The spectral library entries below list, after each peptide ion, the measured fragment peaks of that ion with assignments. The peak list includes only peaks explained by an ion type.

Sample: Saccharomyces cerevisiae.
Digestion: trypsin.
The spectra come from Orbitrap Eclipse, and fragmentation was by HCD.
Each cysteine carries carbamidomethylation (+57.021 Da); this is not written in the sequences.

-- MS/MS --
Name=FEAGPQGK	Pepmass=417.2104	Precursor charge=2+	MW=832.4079
mass,I,Annotation
155.080,3,int. GP
204.133,11,y2
226.118,18,int. PQ
249.123,85,a2
277.118,30,b2
283.139,8,int. GPQ
315.166,6,y3-17
332.196,5,y3
348.152,3,b3
354.176,8,int. AGPQ
412.215,4,y4-17
429.245,27,y4
486.266,38,y5
540.280,5,y6-17
557.302,100,y6
668.335,15,y7-18
686.346,28,y7
P(correct): 99%

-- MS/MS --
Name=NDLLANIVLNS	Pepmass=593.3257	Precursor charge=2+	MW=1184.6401
mass,I,Annotation
202.081,43,a2
203.065,43,y2-17
220.092,61,y2
230.076,42,b2
315.165,30,a3
316.149,26,y3-17
333.175,19,y3
343.160,100,b3
456.246,23,b4
641.328,33,b6
737.383,25,b7-17
754.406,54,b7
836.444,25,b8-17
P(correct): 99%